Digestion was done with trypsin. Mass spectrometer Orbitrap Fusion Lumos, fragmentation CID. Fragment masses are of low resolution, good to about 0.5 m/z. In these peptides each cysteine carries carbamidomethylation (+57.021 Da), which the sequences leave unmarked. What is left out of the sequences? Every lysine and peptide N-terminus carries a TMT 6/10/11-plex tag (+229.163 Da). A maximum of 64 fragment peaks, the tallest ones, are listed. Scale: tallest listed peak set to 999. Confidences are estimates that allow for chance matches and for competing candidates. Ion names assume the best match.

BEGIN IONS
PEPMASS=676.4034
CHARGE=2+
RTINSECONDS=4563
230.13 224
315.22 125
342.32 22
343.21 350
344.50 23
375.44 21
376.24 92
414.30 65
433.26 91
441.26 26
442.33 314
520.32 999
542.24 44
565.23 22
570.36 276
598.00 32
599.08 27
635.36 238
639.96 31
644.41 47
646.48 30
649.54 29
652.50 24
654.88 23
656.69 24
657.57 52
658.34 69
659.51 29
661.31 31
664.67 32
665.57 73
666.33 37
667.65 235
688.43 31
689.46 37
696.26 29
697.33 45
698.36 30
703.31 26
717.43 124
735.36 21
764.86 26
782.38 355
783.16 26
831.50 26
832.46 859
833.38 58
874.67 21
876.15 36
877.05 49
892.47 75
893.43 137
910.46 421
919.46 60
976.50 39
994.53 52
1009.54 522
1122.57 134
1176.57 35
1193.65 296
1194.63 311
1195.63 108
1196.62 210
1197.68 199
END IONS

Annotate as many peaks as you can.
376.24 y(1); 433.26 y(2); 520.32 y(3); 635.36 y(4); 782.38 y(5); 910.46 y(6); 1009.54 y(7); 343.21 b(1); 442.33 b(2); 570.36 b(3); 717.43 b(4); 832.46 b(5); 919.46 b(6); 976.50 b(7); 892.47 y(6)-H2O; 893.43 y(6)-NH3; 315.22 a(1); 414.30 a(2); 689.46 a(4); 667.65 prec-H2O++; 833.38 b(5) iso1

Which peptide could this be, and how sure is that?
  LVQFDSGK (very strong)

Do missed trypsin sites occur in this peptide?
Missed cleavages: none.

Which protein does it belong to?
E1A-binding protein p400 (EP400, Q96L91), residues 1892 to 1899.